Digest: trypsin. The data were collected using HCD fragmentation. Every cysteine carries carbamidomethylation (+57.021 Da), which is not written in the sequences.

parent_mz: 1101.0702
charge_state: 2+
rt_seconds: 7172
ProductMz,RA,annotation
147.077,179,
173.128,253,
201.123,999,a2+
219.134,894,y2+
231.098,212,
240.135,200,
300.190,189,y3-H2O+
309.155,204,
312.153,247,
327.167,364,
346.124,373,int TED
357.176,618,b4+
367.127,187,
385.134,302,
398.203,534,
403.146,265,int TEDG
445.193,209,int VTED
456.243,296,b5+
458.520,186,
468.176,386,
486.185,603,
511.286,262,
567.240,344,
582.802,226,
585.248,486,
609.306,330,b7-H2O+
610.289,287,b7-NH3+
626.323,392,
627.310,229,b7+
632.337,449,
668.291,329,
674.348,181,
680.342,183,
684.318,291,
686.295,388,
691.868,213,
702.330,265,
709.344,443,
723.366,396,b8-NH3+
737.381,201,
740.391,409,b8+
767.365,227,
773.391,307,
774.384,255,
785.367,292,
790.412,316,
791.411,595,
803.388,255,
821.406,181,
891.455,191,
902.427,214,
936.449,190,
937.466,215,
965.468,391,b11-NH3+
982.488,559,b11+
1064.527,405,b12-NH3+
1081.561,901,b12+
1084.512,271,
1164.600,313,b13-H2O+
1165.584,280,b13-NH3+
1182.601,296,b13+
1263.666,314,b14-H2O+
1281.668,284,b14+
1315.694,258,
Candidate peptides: {"VEGAVGNLGNAVTVTEDGTVVTV": 0.90}
Modifications: none
Theoretical neutral mass: 2200.1223 Da
Intensity explained: 43%
Measured neutral mass: 2200.126 Da
Specificity: one end was not made by the enzyme